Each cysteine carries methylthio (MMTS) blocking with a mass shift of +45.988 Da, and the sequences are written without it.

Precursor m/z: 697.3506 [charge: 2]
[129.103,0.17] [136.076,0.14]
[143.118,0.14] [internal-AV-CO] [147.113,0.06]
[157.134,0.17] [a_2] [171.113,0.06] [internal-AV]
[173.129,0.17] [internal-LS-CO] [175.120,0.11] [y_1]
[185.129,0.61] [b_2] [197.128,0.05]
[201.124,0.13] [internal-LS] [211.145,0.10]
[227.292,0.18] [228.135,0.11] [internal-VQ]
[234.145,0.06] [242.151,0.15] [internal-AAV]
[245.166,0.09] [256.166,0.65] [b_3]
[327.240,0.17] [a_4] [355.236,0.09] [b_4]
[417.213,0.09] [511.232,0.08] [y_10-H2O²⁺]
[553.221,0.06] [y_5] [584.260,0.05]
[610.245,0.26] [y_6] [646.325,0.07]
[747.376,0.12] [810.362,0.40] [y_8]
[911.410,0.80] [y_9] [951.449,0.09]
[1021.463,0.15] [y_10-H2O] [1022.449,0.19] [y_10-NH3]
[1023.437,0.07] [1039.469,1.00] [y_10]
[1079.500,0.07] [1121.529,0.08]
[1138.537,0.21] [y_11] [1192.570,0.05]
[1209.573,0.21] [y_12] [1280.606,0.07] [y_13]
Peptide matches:
- IAAVQTLSGTGACR [confident, 99%]
Molecular formula: C56H100N18O19S2 | Monoisotopic mass: 1392.6854 Da | Error: +0.9 ppm | Intensity explained: 79% | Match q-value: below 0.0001

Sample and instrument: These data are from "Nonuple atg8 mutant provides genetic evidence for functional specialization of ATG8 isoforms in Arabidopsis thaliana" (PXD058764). Sample organism: Arabidopsis thaliana. Experimental condition: strain: Col-0; material: seedlings, 7-day-old; extract: streptavidin pull-down of biotinylated proteins, on-bead trypsin digest. The digesting enzyme was trypsin. These are HCD spectra acquired on Orbitrap Exploris 480.